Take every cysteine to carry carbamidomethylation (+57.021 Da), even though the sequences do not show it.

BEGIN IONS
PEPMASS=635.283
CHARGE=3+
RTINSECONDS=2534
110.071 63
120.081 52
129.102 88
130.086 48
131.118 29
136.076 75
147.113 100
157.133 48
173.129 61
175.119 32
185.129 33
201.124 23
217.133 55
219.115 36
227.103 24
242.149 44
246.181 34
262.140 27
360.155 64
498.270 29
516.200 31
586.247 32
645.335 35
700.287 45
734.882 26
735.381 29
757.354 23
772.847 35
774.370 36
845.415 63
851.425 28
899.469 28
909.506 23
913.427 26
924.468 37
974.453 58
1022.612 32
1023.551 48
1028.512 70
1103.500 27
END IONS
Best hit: PFDPENTEEAEFHVDK
Match probability: 0.99
Modified residues: none; Chemical formula: C84H118N20O31; Theoretical neutral mass: 1902.8272 Da; Bonds covered: 10 of 15; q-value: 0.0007; Protein: Alpha-1-antitrypsin 1-2 (Serpina1b, P22599); Location: 215-230; Stretches of unproven order: P1-D3, P4-E5, A10-E11, H13-V14
Fragment ions:
| m/z | ion |
|---|---|
| 110.071 | Imm-H |
| 120.081 | Imm-F |
| 129.102 | y1-H2O |
| 130.086 | y1-NH3 |
| 147.113 | y1 |
| 217.133 | a2 |
| 227.103 | internal PE |
| 262.140 | y2 |
| 360.155 | b3 |
| 498.270 | y4 |
| 586.247 | b5 |
| 645.335 | y5 |
| 700.287 | b6 |
| 757.354 | y6-NH3 |
| 772.847 | y13^2+ |
| 845.415 | y7 |
| 974.453 | y8 |
| 1103.500 | y9 |

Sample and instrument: Species listed for the study: Homo sapiens and Mus musculus. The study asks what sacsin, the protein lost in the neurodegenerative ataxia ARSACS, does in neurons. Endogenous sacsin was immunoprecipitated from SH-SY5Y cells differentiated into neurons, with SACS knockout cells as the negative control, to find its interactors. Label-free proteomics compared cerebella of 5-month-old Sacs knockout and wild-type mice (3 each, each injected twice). Sample details: strain: C57BL/6; material: cerebellum; genotype: Sacs knockout; extract: whole tissue lysate (8 M urea); method: Orbitrap Exploris 480. Proteins were cut into peptides with trypsin. The data were collected using HCD fragmentation.